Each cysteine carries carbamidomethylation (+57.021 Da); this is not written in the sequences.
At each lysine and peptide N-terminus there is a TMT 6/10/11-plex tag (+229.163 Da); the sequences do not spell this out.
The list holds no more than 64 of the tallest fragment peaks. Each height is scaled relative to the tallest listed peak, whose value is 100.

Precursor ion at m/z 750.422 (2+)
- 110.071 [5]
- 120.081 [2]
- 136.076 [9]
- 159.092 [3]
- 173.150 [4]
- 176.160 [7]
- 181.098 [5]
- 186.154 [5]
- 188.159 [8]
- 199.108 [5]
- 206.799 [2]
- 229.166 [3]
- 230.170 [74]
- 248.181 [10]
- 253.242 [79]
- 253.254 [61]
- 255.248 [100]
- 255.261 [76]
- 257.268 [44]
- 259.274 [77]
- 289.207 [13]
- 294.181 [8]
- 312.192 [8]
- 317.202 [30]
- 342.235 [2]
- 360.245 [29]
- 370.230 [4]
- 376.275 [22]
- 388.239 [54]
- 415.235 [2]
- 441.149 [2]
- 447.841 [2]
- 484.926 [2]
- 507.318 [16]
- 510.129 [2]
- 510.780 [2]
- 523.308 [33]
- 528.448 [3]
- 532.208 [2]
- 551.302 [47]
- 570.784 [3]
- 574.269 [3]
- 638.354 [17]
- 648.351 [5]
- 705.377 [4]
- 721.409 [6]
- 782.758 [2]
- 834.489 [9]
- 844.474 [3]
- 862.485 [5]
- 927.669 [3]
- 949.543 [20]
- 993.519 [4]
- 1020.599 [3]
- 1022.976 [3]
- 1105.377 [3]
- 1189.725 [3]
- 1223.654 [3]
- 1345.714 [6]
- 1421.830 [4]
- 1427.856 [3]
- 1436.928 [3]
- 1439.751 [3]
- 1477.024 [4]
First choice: SAYPTLMMK, 99%
Modified residues: only the fixed ones; Formula: C62[13C]8H116N12[15N]2O17S2; Share of listed intensity explained: 42%; Source protein: RNA (guanine-9-)-methyltransferase domain-containing protein 1 (MGAL_10B059155, A0A8B6ES01)
Fragment matches: 136.076 [imm Y], 230.170 [cleaved tag], 289.207 [a1], 294.181 [int PTL-H2O], 312.192 [int PTL], 317.202 [b1], 360.245 [a2], 370.230 [b2-H2O], 376.275 [y1], 388.239 [b2], 507.318 [y2], 523.308 [a3], 551.302 [b3], 574.269 [int PTLMM], 638.354 [y3], 648.351 [b4], 834.489 [a6], 844.474 [b6-H2O], 862.485 [b6], 949.543 [y6], 993.519 [b7]

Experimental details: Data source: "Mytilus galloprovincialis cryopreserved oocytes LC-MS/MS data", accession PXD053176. The sample comes from Mytilus galloprovincialis. Experimental condition: material: oocytes; multiplexed conditions: seawater control, DMSO 1.5 M, ethylene glycol 1.5 M, each cryoprotectant with flash freezing or monitored slow freezing; fraction: 7. The protein sample was treated with trypsin for digestion. Spectrometer: LTQ Orbitrap Elite.